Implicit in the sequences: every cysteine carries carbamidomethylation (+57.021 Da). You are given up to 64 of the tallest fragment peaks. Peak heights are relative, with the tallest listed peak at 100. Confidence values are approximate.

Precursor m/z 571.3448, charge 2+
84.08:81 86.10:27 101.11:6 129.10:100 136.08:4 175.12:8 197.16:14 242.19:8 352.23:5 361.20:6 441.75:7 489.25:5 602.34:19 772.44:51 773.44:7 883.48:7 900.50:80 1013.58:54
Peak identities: 175.12 = y1 +R | 361.20 = y2 +W | 489.25 = y3 +Q | 602.34 = y4 +L | 772.44 = y6 +GI | 900.50 = y7 +Q | 1013.58 = y8 +L | 242.19 = b2 +KL | 883.48 = y7-NH3 | 352.23 = b3-H2O | 101.11 = a1 | 84.08 = immonium K-NH3 | 86.10 = immonium L/I
Possible identities:
#1 KLQGILQWR (prob. 0.99)
Mods: none; Calculated monoisotopic mass: 1140.6768 Da; Intensity explained: 73%; Bond coverage: 7 of 8; Neutral mass: 1140.675 Da

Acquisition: The biological source of the sample is Chlamydomonas reinhardtii. The digesting enzyme was trypsin. Which instrument? Orbitrap Fusion.